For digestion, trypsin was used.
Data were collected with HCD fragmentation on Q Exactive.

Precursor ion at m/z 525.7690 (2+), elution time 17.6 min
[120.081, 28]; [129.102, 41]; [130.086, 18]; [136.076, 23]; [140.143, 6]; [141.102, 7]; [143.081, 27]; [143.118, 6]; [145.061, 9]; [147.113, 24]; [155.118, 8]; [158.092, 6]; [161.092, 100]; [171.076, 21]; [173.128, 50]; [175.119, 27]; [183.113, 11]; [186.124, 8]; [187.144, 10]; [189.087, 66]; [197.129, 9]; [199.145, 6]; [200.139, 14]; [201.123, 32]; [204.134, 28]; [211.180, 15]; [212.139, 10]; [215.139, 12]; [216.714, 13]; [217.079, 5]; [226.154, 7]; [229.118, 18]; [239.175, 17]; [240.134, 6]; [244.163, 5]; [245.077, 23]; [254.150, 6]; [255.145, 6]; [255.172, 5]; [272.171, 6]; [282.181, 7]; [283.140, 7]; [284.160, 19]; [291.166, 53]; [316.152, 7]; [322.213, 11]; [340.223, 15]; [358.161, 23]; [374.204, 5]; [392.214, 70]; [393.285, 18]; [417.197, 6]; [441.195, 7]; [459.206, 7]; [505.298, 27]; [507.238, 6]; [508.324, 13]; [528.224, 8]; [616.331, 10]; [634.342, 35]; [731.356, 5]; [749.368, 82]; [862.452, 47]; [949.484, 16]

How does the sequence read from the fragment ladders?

The precursor's neutral mass is 1049.523 Da, given m/z 525.7690 and charge 2+.

y ions: C-terminus first, starting mass water plus a proton (19.018):
y1 147.113: +128.095 = K
y2 204.134: +57.021 = G
y3 291.166: +87.032 = S
y4 392.214: +101.048 = T
y5 505.298: +113.084 = L/I
y6 634.342: +129.044 = E
y7 749.368: +115.026 = D
y8 862.452: +113.084 = L/I
y9 949.484: +87.032 = S
Going from the last y ion to the whole peptide (MH+): 101.05 = T

The b series is read from the N-terminus and starts from a proton (1.007):
b2 189.087: +188.080 = a gap, perhaps G + M, or S + T
b4 417.197: +228.110 = a gap, perhaps D + L/I, or E + V, or M + P

The match is the peptide TSLDEITSGK. Its calculated mass is 1049.524 Da. These steps cannot tell L from I.

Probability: 0.99
Labelled peaks: 129.102 [y(1)-18] | 130.086 [y(1)-17] | 145.061 [int SG] | 147.113 [y(1)] | 161.092 [a(2)] | 171.076 [b(2)-18] | 173.128 [int SL-28] | 183.113 [int SL-18] | 186.124 [y(2)-18] | 187.144 [int IT-28] | 189.087 [b(2)] | 197.129 [int IT-18] | 201.123 [int SL] | 204.134 [y(2)] | 215.139 [int IT] | 229.118 [int LD] | 245.077 [int DE] | 284.160 [b(3)-18] | 291.166 [y(3)] | 316.152 [int SLD] | 358.161 [int LDE] | 374.204 [y(4)-18] | 392.214 [y(4)] | 417.197 [b(4)] | 459.206 [int DEIT] | 505.298 [y(5)] | 616.331 [y(6)-18] | 634.342 [y(6)] | 731.356 [y(7)-18] | 749.368 [y(7)] | 862.452 [y(8)] | 949.484 [y(9)]